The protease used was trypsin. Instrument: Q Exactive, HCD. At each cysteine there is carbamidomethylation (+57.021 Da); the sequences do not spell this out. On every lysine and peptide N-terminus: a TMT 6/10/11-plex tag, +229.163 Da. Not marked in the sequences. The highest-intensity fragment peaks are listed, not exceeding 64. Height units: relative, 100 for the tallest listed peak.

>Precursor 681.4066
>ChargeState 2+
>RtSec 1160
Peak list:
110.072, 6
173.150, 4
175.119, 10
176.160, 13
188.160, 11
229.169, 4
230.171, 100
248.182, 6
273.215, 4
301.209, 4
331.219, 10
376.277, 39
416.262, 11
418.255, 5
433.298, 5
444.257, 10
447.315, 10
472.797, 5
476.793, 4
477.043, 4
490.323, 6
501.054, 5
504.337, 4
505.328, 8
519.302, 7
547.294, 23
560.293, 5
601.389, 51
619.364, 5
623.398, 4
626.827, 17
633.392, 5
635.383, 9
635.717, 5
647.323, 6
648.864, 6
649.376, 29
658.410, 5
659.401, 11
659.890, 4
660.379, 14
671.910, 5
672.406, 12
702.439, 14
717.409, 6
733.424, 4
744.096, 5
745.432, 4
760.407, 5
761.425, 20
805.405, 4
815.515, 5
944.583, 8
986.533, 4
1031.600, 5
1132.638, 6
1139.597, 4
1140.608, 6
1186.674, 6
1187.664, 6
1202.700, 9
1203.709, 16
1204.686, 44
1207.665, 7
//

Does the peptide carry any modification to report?
No, none.

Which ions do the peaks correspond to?
230.171 cleaved tag, 331.219 b1, 376.277 y1, 418.255 b2, 504.337 y2, 519.302 a3, 547.294 b3, 601.389 y3, 660.379 b4, 672.406 prec-18^2, 702.439 y4, 761.425 b5, 815.515 y5, 986.533 b7, 1031.600 y7

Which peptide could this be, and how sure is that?
TSEITPQK 99%

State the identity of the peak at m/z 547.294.
Peak at m/z 547.294, assigned b3: the first 3 residues (TSE), charge 1+.

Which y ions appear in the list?
y1, y2, y3, y4, y5 and y7.

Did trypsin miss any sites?
No missed cleavages.